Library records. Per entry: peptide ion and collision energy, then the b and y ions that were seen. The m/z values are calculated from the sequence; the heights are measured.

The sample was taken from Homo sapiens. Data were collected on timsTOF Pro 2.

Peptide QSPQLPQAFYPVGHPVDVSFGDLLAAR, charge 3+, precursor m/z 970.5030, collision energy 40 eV
313.151 408 b3
441.209 457 b4
543.361 378 y5
554.293 999 b5
680.367 725 y13++
715.410 810 y7
777.407 999 y15++
850.442 451 b8
862.478 487 y8
873.952 639 b16++
949.510 445 y9
1048.579 420 y10
1130.081 835 y21++
1178.608 372 y22++
1235.150 591 y23++
1359.727 457 y13

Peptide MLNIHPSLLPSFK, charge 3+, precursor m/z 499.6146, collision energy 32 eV
294.181 291 y2
359.175 404 b3
381.213 471 y3
396.237 204 y7++
444.763 421 y8++
453.747 344 b8++
478.266 999 y4
591.350 491 y5
683.398 284 y12++
704.434 585 y6
791.466 421 y7
793.403 230 b7
888.519 638 y8
906.487 411 b8
1025.578 204 y9

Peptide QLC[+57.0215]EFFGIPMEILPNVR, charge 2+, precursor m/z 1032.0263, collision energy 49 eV
402.181 803 b3
485.283 375 y4
531.223 803 b4
598.367 370 y5
678.292 999 b5
825.360 537 b6
840.494 606 y7
882.381 710 b7
971.534 445 y8
995.466 243 b8
1068.587 554 y9
1238.693 537 y11
1385.761 381 y12
1578.770 121 b13

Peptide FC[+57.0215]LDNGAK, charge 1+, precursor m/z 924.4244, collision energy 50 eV
308.106 560 b2
389.214 999 y4
504.241 801 y5
536.217 887 b4
617.325 301 y6
650.260 448 b5
707.282 568 b6
777.356 904 y7
778.319 861 b7

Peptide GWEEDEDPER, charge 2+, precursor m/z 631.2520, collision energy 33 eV
244.108 543 b2
373.151 999 b3
401.214 841 y3
516.241 464 y4
645.284 587 y5
746.263 311 b6
760.311 675 y6
889.353 521 y7
1018.396 749 y8

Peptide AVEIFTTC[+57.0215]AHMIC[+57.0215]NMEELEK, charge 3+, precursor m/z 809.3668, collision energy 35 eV
300.155 403 b3
389.239 977 y3
413.239 730 b4
647.325 385 y5
648.785 511 y10++
752.833 614 y12++
778.365 291 y6
832.849 694 y13++
883.372 448 y14++
892.408 278 y7
933.896 847 y15++
1007.430 999 y16++
1052.439 475 y8
1063.973 578 y17++
1128.494 963 y18++
1165.523 318 y9

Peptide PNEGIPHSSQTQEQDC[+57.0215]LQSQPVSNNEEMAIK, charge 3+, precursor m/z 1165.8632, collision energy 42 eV
331.234 518 y3
398.167 737 b4
511.251 524 b5
591.317 566 y5
616.303 761 y11++
824.864 676 b15++
832.395 432 b8
904.879 432 b16++
981.948 999 y17++
1025.450 323 b18++
1068.966 786 b19++
1132.995 779 b20++
1231.056 323 b22++
1231.599 360 y11
1276.592 323 b12

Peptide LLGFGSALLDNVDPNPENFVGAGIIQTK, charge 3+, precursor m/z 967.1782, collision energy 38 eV
248.160 265 y2
376.219 655 y3
431.265 195 b4
488.287 174 b5
489.303 410 y4
517.306 256 y10++
574.327 215 y11++
575.319 246 b6
602.387 320 y5
646.356 406 b7
659.409 798 y6
687.375 999 y13++
730.446 312 y7
744.396 224 y14++
759.440 273 b8
787.467 726 y8
792.923 441 y15++
850.436 199 y16++
872.524 180 b9
886.536 776 y9
899.970 144 y17++
956.992 287 y18++
987.551 263 b10
1014.505 158 y19++
1033.604 207 y10
1101.594 144 b11
1127.589 43 y21++
1147.647 47 y11
1200.662 295 b12
1235.135 183 y24++
1276.690 115 y12
1315.689 197 b13
1373.742 178 y13
1526.785 133 b15
1584.838 51 y15